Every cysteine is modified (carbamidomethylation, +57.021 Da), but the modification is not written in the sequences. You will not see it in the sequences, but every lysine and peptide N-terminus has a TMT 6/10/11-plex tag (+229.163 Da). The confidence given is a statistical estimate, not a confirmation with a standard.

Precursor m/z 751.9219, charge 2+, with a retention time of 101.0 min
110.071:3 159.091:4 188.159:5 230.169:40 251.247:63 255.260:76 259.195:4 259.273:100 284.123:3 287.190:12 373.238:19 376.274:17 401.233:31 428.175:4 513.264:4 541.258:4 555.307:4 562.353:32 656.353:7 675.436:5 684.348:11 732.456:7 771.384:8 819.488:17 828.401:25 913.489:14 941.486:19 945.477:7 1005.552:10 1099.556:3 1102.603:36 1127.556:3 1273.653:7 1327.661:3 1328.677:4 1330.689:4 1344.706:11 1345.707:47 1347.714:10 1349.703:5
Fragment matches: y1 +K (376.27), y2 +W (562.35), y3 +I (675.44), y4 +G (732.46), y5 +S (819.49), y7 +GE (1005.55), y8 +P (1102.60), b1 +G (287.19), b2 +N (401.23), b4 +PG (555.31), b5 +E (684.35), b6 +S (771.38), b7 +G (828.40), b8 +I (941.49), b9 +W (1127.56), a1 (259.20), a2 (373.24), a5 (656.35), a8 (913.49), PGE internal (284.12), PGESG internal (428.18), PGESGI internal (541.26), imm. W (159.09), whole tag (230.17)
Likeliest peptide: GNPGESGIWK, probability 99%
Mods: only the fixed ones; Molecular formula: C62[13C]8H109N15[15N]2O19; Mass error: -0.1 ppm; Backbone bonds with an ion: 9 of 9; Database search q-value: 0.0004; Source protein: Uncharacterized protein (MGAL_10B026612, A0A8B6GEI5); Protein positions: 393-402; Species: Mytilus galloprovincialis; Precursor neutral mass: 1501.829 Da; Residues the ladder does not order: none

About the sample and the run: Material from Mytilus galloprovincialis was analysed. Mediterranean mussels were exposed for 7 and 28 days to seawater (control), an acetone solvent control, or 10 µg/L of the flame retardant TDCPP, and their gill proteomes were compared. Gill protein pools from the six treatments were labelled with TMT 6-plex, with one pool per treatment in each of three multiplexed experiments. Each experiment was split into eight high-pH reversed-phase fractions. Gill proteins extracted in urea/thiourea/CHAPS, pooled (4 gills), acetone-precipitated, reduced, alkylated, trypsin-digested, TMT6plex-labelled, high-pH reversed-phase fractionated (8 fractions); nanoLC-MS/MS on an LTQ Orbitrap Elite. Sample conditions: run type: fraction series; material: gills; mixed conditions: control, solvent control (acetone) and TDCPP 10 µg/L at 7 and 28 days; extract: high pH reversed-phase peptide fraction; fraction: fraction 5. Proteins were cut into peptides with trypsin. What were the spectra measured on? LTQ Orbitrap Elite.